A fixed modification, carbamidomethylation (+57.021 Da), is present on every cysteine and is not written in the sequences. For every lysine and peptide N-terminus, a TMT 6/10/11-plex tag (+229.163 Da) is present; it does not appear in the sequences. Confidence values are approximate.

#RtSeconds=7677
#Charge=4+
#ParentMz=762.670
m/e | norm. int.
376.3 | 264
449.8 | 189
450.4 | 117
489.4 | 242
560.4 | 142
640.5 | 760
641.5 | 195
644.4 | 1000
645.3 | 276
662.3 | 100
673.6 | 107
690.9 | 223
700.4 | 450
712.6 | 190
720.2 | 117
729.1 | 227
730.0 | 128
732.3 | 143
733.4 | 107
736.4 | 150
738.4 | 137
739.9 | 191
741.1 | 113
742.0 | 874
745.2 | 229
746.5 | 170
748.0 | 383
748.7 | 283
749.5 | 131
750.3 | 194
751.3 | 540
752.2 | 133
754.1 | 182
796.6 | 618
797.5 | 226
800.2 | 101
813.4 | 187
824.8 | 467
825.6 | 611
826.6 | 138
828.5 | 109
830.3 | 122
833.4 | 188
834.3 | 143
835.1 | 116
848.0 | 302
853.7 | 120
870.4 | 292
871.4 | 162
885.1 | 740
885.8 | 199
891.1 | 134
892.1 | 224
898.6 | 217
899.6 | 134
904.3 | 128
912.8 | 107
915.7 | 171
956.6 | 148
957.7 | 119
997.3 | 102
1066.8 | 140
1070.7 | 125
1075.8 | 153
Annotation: 376.3 y1 +K, 489.4 y2 +L, 560.4 y3 +A, 673.6 y4 +L, 898.6 y6 +PQ, 640.5 y11²⁺, 796.6 y15²⁺, 824.8 y16²⁺ +G, 644.4 b6, 700.4 b15²⁺, 729.1 b16²⁺ +G, 885.1 b20²⁺, 1075.8 b25²⁺, 645.3 b6+i, 899.6 y6+i
Peptide call: GSGGGVPGGSETGGLGGPGTPGGGLPQLALK
P(correct): 90%
Chemical formula: C126[13C]8H221N35[15N]2O43 | Intensity explained: 38% | Protein match: Peroxisomal membrane protein 11B (PEX11B, O96011)

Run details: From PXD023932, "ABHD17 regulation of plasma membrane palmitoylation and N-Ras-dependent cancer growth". Source species: Homo sapiens. The sample: strain: OCI-AML3; material: cells. Enzyme: trypsin. The spectra were recorded with CID fragmentation. Fragments were measured at unit resolution, so match them within 0.5 m/z.